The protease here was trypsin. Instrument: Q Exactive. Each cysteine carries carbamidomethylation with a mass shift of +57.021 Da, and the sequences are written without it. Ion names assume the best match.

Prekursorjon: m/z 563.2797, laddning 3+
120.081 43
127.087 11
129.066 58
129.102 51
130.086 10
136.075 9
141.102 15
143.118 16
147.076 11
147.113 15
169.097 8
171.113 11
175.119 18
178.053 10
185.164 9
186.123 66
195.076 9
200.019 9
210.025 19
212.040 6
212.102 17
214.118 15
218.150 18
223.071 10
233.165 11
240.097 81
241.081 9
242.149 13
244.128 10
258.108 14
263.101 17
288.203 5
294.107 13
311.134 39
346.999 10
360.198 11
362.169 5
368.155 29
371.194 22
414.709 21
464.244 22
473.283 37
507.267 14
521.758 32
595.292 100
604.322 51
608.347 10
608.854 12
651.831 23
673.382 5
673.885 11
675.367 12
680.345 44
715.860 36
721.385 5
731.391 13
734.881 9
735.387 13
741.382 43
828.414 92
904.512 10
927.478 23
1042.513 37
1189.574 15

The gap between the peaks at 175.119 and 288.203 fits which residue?
They sit 113.084 apart, and that matches leucine or isoleucine (L/I) (residue mass 113.084).

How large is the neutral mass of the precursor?
The value is 1686.817 Da, the product of (m/z − 1.00728) and 3.

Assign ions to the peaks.
- 120.081: immonium F
- 129.066: int AG
- 143.118: int GL-CO
- 171.113: int GL
- 175.119: y1
- 240.097: b2-H2O
- 241.081: b2-NH3
- 242.149: int QI
- 258.108: b2
- 263.101: int FD
- 288.203: y2
- 311.134: b3-H2O
- 362.169: int FDV
- 368.155: b4-H2O
- 371.194: y6 2+
- 414.709: y7 2+
- 464.244: y8 2+
- 473.283: y4
- 521.758: y9 2+
- 595.292: y10 2+
- 604.322: y5
- 651.831: y11 2+
- 680.345: y12 2+
- 715.860: y13 2+
- 741.382: y6
- 828.414: y7
- 927.478: y8
- 1042.513: y9
- 1189.574: y10

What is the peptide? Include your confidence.
EQAGLFDVSHMGQIR
ID confidence: 99%

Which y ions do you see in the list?
y1, y2, y4, y5, y6, y7, y8, y9, y10, y11, y12 and y13.

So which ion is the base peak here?
m/z 595.292 is labelled y10 2+, which refers to the last 10 residues (FDVSHMGQIR), charge 2+.

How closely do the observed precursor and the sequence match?
The theoretical m/z is 563.2789, which gives an error of +1.5 ppm.

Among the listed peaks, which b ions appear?
b2.